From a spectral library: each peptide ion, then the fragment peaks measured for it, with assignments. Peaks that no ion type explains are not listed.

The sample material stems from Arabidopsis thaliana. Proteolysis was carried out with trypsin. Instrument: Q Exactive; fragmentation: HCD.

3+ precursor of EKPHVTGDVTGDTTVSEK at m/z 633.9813
| 131.081 | 4 | "int TG-CO";
| 147.112 | 13 | "y1";
| 159.076 | 9 | "int TG";
| 173.128 | 4 | "int VT-CO";
| 201.123 | 9 | "int VT";
| 235.118 | 18 | "int PH";
| 240.134 | 27 | "b2-H2O";
| 258.144 | 6 | "b2";
| 274.103 | 15 | "int TGD";
| 276.155 | 4 | "y2";
| 334.186 | 5 | "int PHV";
| 337.683 | 4 | "b6-H2O 2+";
| 363.186 | 27 | "y3";
| 373.171 | 4 | "int VTGD";
| 409.697 | 4 | "y8-H2O 2+";
| 423.708 | 23 | "b8-H2O 2+";
| 432.713 | 16 | "b8 2+";
| 435.233 | 4 | "int PHVT";
| 460.220 | 5 | "y9-H2O 2+";
| 462.254 | 10 | "y4";
| 469.225 | 7 | "y9 2+";
| 473.243 | 8 | "b9-H2O 2+";
| 482.248 | 6 | "b9 2+";
| 492.256 | 7 | "b4";
| 523.767 | 8 | "b10-H2O 2+";
| 532.770 | 4 | "b10 2+";
| 563.303 | 16 | "y5";
| 591.326 | 6 | "b5";
| 607.280 | 20 | "int PHVTGD";
| 664.350 | 29 | "y6";
| 674.358 | 4 | "b6-H2O";
| 779.376 | 28 | "y7";
| 812.886 | 4 | "b16 2+";
| 818.391 | 9 | "y8-H2O";
| 821.898 | 9 | "y16 2+";
| 836.397 | 100 | "y8";
| 846.408 | 23 | "b8-H2O";
| 864.418 | 32 | "b8";
| 919.436 | 6 | "y9-H2O";
| 935.494 | 4 | "a9";
| 937.445 | 66 | "y9";
| 945.477 | 13 | "b9-H2O";
| 963.487 | 24 | "b9";
| 1036.513 | 6 | "y10";
| 1208.568 | 5 | "y12";
| 1309.620 | 5 | "y13"
Confidence: 99%

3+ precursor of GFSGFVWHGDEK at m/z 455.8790
| 110.071 | 5 | "immonium H";
| 120.081 | 100 | "immonium F";
| 129.102 | 10 | "y1-H2O";
| 130.086 | 4 | "y1-NH3";
| 145.061 | 2 | "int SG";
| 147.112 | 7 | "y1";
| 159.091 | 4 | "immonium W";
| 177.102 | 57 | "a2";
| 205.097 | 12 | "b2";
| 258.144 | 12 | "y2-H2O";
| 276.154 | 14 | "y2";
| 292.129 | 15 | "b3";
| 310.114 | 4 | "int HGD";
| 324.145 | 2 | "int WH";
| 386.172 | 2 | "y6 2+";
| 435.708 | 2 | "y7 2+";
| 448.204 | 9 | "y4";
| 496.195 | 4 | "int WHGD";
| 537.754 | 2 | "y9 2+";
| 567.254 | 2 | "y5-H2O";
| 581.272 | 2 | "y10 2+";
| 585.263 | 10 | "y5";
| 771.339 | 16 | "y6";
| 870.405 | 7 | "y7";
| 1017.475 | 2 | "y8"
Confidence: 99%